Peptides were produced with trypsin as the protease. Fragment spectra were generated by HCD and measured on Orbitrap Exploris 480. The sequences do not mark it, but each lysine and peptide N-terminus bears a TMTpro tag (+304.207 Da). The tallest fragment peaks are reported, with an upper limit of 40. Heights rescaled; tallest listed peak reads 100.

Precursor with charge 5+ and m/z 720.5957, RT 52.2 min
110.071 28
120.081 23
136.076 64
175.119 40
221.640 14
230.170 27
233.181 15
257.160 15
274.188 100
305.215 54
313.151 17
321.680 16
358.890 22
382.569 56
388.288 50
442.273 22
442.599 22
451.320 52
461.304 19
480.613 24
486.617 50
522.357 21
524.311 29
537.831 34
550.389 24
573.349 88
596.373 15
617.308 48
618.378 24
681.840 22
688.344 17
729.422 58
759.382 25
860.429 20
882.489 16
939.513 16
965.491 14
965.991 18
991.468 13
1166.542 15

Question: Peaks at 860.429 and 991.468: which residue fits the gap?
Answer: A gap of 131.039 fits methionine (M), residue mass 131.040.

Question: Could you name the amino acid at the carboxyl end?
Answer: Arginine, symbol R.

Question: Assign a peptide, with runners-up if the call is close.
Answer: HAEKAPTNIVYKIDDMTAAPMDVR
How sure: 99%

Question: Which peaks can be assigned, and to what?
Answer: 110.071 [H immonium] | 136.076 [Y immonium] | 175.119 [y1] | 221.640 [b1^2+] | 257.160 [b2^2+] | 274.188 [y2] | 305.215 [whole tag] | 313.151 [internal-PTN] | 321.680 [b3^2+] | 358.890 [b4^3+] | 382.569 [b5^3+] | 442.273 [b1] | 486.617 [b8^3+] | 524.311 [b9^3+] | 537.831 [b4^2+] | 573.349 [b5^2+] | 596.373 [internal-YK] | 617.308 [y5] | 688.344 [y6] | 729.422 [b8^2+] | 759.382 [y7] | 860.429 [y8] | 965.491 [y14^2+] | 965.991 [y14^2+ isotope] | 991.468 [y9]